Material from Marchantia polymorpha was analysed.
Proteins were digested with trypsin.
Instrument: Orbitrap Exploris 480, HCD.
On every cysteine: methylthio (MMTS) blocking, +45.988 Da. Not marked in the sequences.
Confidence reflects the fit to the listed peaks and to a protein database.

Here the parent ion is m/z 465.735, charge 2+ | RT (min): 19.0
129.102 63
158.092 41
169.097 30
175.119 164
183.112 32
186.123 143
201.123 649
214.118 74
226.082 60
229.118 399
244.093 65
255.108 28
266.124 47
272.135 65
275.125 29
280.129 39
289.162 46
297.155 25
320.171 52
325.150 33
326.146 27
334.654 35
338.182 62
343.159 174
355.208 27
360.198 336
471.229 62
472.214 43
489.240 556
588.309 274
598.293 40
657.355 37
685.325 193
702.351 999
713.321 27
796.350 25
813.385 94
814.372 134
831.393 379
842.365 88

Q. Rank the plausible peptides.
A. VENVEANR
Chance of being right: 0.99
Other candidates: none in contention

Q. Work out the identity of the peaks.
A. 158.092 (y_1-NH3), 175.119 (y_1), 186.123 (NV-CO internal), 201.123 (a_2), 214.118 (NV internal), 226.082 (EN-H2O internal), 229.118 (b_2), 244.093 (EN internal), 272.135 (y_2-NH3), 289.162 (y_2), 325.150 (b_3-H2O), 343.159 (b_3), 360.198 (y_3), 471.229 (y_4-H2O), 472.214 (y_4-NH3), 489.240 (y_4), 588.309 (y_5), 685.325 (y_6-NH3), 702.351 (y_6), 813.385 (y_7-H2O), 814.372 (y_7-NH3), 831.393 (y_7)